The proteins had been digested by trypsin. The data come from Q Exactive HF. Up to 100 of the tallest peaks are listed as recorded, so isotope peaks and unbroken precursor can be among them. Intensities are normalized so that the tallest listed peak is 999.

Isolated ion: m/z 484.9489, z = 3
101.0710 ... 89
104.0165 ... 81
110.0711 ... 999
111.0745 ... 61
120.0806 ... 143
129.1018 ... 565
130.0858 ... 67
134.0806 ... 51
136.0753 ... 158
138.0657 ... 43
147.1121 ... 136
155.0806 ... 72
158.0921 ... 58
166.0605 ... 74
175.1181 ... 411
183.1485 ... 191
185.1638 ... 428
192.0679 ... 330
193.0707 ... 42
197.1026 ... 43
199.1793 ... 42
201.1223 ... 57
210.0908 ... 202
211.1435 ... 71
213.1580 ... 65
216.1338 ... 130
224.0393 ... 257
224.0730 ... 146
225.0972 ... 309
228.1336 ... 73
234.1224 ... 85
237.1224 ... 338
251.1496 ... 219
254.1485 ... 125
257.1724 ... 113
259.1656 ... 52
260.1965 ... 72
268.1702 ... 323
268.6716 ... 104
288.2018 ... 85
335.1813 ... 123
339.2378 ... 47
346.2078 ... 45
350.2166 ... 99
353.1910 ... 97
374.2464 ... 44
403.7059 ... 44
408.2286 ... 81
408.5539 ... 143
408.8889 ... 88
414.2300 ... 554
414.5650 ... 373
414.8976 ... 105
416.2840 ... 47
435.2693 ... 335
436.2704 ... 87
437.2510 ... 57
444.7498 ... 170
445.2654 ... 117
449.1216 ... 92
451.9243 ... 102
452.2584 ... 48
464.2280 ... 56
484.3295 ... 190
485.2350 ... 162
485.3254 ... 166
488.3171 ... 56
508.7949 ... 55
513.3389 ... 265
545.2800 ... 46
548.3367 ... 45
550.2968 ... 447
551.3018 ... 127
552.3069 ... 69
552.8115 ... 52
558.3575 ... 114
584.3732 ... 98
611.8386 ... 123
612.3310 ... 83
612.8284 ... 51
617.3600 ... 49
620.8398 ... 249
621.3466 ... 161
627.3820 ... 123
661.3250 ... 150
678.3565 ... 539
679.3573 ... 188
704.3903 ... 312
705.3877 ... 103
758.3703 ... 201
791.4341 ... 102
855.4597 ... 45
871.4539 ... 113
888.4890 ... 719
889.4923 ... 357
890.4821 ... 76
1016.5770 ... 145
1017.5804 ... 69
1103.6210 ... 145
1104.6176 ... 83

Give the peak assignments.
175.1181 y(1), 288.2018 y(2), 435.2693 y(3), 550.2968 y(4), 678.3565 y(5), 791.4341 y(6), 888.4890 y(7), 444.7498 y(7) 2+, 1016.5770 y(8), 508.7949 y(8) 2+, 1103.6210 y(9), 620.8398 y(10) 2+, 414.2300 y(10) 3+, 451.9243 y(11) 3+, 213.1580 b(2), 350.2166 b(3), 437.2510 b(4), 158.0921 y(1)-NH3, 661.3250 y(5)-NH3, 871.4539 y(7)-NH3, 611.8386 y(10)-H2O 2+, 612.3310 y(10)-NH3 2+, 185.1638 a(2), 183.1485 int(PI-CO), 197.1026 int(HS-CO), 211.1435 int(PI), 216.1338 int(SK), 225.0972 int(HS), 251.1496 int(LH), 335.1813 int(HSK-H2O), 339.2378 int(KPI), 353.1910 int(HSK), 101.0710 immonium Q, 110.0711 immonium H, 120.0806 immonium F, 111.0745 immonium H M+1, 414.5650 y(10) 3+ M+1, 414.8976 y(10) 3+ M+2, 436.2704 y(3) M+1, 452.2584 y(11) 3+ M+1, 551.3018 y(4) M+1, 552.3069 y(4) M+2, 612.8284 y(10)-NH3 2+ M+1, 621.3466 y(10) 2+ M+1, 679.3573 y(5) M+1, 889.4923 y(7) M+1, 1017.5804 y(8) M+1, 1104.6176 y(9) M+1

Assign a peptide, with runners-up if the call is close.
VLHSKPIQDFIR
P(correct): 99%